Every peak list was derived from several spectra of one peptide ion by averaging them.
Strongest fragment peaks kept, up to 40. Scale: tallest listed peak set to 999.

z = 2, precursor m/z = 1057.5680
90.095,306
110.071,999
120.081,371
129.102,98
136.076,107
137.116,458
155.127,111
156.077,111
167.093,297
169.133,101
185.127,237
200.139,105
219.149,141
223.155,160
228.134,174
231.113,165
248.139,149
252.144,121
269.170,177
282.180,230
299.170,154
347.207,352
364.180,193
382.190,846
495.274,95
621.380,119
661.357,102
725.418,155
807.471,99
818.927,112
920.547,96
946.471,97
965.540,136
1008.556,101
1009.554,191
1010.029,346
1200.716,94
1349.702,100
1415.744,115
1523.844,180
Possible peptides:
- LMHIH(cam)E(cam)NR(cam)PGVLTALNK, weak
What each peak is:
  110.071 H immonium
  129.102 y1-H2O
  299.170 int(ALN)
  364.180 b3-H2O
  382.190 b3
  495.274 b4

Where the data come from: Material from Escherichia coli was analysed. Precursors were fragmented using HCD.